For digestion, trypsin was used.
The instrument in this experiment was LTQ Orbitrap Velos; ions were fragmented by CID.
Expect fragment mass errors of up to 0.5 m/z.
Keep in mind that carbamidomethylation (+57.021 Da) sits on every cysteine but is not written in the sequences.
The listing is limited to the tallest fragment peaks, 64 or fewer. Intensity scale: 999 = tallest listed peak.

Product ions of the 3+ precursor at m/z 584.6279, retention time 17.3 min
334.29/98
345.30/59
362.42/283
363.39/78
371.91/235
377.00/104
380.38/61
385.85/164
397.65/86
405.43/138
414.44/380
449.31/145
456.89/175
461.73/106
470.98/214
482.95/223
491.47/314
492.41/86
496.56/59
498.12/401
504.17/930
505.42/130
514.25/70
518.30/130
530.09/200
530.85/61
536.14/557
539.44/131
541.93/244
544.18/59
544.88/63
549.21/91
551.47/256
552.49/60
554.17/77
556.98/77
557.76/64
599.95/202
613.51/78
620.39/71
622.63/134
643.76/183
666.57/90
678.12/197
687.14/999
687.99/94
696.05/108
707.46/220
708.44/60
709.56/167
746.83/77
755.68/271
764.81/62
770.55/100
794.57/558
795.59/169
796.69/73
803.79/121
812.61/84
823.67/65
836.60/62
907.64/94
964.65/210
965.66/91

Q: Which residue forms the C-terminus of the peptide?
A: Lysine (K)

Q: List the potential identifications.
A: ELHSSPHGLSSESTRK
Reliability: very strong, 99%
Alternative assignments: none found

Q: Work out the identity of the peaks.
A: y13^2+ at 687.14 | y14^3+ at 504.17 | y7 at 794.57 | b8-H2O^2+ at 414.44 | y4 at 491.47 | y14^2+ at 755.68 | y10^2+ at 551.47 | y9^2+ at 482.95 | y6 at 707.46 | b9-H2O^2+ at 470.98 | y9 at 964.65 | y11^2+ at 599.95 | y12^2+ at 643.76 | y7 13C at 795.59 | b4-H2O at 449.31 | b12-H2O^2+ at 622.63 | b7-H2O at 770.55 | y8 at 907.64 | y9 13C at 965.66 | y4 13C at 492.41 | y5 at 620.39 | b3 at 380.38 | y6 13C at 708.44

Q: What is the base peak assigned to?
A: m/z 687.14 = y13^2+; the last 13 residues (SSPHGLSSESTRK), charge 2+.

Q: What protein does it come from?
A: Potassium channel tetramerisation domain containing 17 (Kctd17, E0CYQ0), residues 187 to 202.